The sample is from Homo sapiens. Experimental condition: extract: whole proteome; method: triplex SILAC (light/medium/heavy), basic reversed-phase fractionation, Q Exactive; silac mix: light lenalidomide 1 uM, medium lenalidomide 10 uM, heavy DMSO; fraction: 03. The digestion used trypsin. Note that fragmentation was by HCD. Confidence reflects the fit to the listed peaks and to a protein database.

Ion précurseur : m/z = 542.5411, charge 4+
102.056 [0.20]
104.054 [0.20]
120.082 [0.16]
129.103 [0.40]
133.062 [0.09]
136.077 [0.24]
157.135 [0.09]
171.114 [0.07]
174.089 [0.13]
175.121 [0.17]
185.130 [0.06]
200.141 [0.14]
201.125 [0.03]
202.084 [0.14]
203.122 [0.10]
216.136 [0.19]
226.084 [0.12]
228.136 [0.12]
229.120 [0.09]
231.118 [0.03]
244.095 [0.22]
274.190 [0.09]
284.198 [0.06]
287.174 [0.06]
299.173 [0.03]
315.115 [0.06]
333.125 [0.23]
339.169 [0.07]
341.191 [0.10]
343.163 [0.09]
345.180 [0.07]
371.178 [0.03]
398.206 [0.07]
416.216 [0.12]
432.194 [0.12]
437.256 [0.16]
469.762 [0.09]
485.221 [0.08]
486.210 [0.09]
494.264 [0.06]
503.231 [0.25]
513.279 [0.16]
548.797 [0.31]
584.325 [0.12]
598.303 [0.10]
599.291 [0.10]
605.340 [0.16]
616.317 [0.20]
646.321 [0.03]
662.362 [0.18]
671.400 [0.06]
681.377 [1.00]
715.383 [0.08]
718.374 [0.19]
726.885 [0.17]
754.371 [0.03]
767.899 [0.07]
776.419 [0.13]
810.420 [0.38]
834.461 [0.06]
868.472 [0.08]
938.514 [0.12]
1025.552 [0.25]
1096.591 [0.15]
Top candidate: NSMVALVENLASKEPFYVR
Assignment confidence: 0.99
Modified residues: none; Calculated mass: 2166.1143 Da; Mass error: +9.7 ppm; Protein: Unconventional myosin-Ig (MYO1G, B0I1T2); Protein's organism: Homo sapiens
Fragment matches: 102.056 [imm. E] | 104.054 [imm. M] | 120.082 [imm. F] | 136.077 [imm. Y] | 157.135 [int(AL-CO)] | 171.114 [int(VA)] | 174.089 [a(2)] | 175.121 [y(1)] | 185.130 [int(AL)] | 200.141 [int(NL-CO)] | 201.125 [int(VE-CO)] | 202.084 [b(2)] | 203.122 [int(MV-CO)] | 216.136 [int(SK)] | 226.084 [int(EN-H2O)] | 228.136 [int(NL)] | 229.120 [int(VE)] | 231.118 [int(MV)] | 244.095 [int(EN)] | 274.190 [y(2)] | 284.198 [int(VAL)] | 287.174 [int(ASK)] | 299.173 [int(NLA)] | 315.115 [b(3)-H2O] | 333.125 [b(3)] | 341.191 [y(5)^2+] | 343.163 [int(VEN)] | 345.180 [int(SKE)] | 416.216 [int(ASKE)] | 432.194 [b(4)] | 437.256 [y(3)] | 469.762 [y(7)^2+] | 485.221 [b(5)-H2O] | 486.210 [b(5)-NH3] | 503.231 [b(5)] | 513.279 [y(8)^2+] | 548.797 [y(9)^2+] | 584.325 [y(4)] | 598.303 [b(6)-H2O] | 599.291 [b(6)-NH3] | 605.340 [y(10)^2+] | 616.317 [b(6)] | 662.362 [y(11)^2+] | 681.377 [y(5)] | 715.383 [b(7)] | 718.374 [y(12)-NH3^2+] | 726.885 [y(12)^2+] | 767.899 [y(13)-NH3^2+] | 776.419 [y(13)^2+] | 810.420 [y(6)] | 868.472 [y(15)^2+] | 938.514 [y(7)] | 1025.552 [y(8)] | 1096.591 [y(9)]